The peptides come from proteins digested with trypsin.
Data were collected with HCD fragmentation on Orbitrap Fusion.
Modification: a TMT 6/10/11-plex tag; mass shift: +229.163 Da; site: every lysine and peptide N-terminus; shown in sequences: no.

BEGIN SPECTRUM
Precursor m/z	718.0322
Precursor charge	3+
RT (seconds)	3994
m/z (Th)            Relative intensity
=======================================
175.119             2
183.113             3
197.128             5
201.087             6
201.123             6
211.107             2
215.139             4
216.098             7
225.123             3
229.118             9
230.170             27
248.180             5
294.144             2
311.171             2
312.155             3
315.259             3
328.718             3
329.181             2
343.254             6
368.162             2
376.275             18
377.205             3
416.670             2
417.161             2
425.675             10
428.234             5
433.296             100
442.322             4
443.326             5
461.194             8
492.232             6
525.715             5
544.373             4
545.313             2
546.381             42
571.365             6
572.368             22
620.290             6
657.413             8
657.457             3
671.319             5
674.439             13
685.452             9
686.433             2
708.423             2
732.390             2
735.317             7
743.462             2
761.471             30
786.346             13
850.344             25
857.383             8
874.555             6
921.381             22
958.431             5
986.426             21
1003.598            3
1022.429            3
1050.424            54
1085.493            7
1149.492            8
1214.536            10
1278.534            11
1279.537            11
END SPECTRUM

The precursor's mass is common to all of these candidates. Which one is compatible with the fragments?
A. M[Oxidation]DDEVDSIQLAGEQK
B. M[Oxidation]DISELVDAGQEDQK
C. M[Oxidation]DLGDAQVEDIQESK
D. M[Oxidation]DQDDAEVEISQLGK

Pick D, M[Oxidation]DQDDAEVEISQLGK. Matched b and y ions per candidate: 3 for A, 3 for B, 3 for C and 16 for D.

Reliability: confident
Peak annotations: {"int IS-H2O": 183.113, "int AE": 201.087, "int IS": 201.123, "int EV-H2O": 211.107, "int SQ": 216.098, "int EV": 229.118, "whole tag": 230.170, "int ISQ-H2O": 311.171, "int ISQ": 329.181, "y(1)": 376.275, "b(1)": 377.205, "b(2)-CH4SO": 428.234, "y(2)": 433.296, "b(2)": 492.232, "y(3)": 546.381, "b(3)": 620.290, "y(4)-NH3": 657.413, "b(4)-CH4SO": 671.319, "y(4)": 674.439, "b(4)": 735.317, "y(5)-H2O": 743.462, "y(5)": 761.471, "b(5)-CH4SO": 786.346, "b(5)": 850.344, "b(6)-CH4SO": 857.383, "y(6)": 874.555, "b(6)": 921.381, "b(7)-CH4SO": 986.426, "y(7)": 1003.598, "a(7)": 1022.429, "b(7)": 1050.424, "b(8)-CH4SO": 1085.493, "b(8)": 1149.492, "b(9)-CH4SO": 1214.536, "b(9)": 1278.534, "b(9) M+1": 1279.537}